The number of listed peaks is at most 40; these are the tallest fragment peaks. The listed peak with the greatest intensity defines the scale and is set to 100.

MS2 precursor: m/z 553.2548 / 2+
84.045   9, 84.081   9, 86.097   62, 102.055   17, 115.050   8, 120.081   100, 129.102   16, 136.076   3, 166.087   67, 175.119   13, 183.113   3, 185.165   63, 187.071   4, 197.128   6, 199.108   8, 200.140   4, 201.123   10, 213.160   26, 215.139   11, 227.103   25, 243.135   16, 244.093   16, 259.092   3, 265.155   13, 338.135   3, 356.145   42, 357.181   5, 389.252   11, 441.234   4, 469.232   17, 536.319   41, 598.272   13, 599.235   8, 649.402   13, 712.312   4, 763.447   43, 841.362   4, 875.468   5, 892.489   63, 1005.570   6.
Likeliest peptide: GGEPEEIEVF
How sure: 99%
Molecular formula: C49H72N10O19
Calculated mass: 1104.4975 Da
Explained intensity: 48%
Backbone bonds with an ion: 6 of 9
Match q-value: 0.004
Organism: Verticillium dahliae
Precursor neutral mass: 1104.495 Da
Stretches of unproven order: P4-E6
Peaks accounted for:
  84.045 immonium E-H2O
  86.097 immonium L/I
  102.055 immonium E
  115.050 b2
  120.081 immonium F
  166.087 y1
  244.093 b3
  265.155 y2
  338.135 int EPE-H2O
  356.145 int EPE
  469.232 int PEEI
  598.272 int PEEIE
  599.235 b6
  712.312 b7
  841.362 b8

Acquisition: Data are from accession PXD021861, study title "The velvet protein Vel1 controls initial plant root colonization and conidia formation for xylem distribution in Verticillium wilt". The sample under study is from Verticillium dahliae JR2. Sample details: strain: JR2; material: mycelium; medium: potato dextrose medium; time: 72 h growth; extract: GFP-Trap affinity pull-down. Digestion of the proteins employed trypsin. MS used: Q Exactive HF. The peak lists were processed by MaxQuant, which moves fragments of known charge to their 1+ m/z.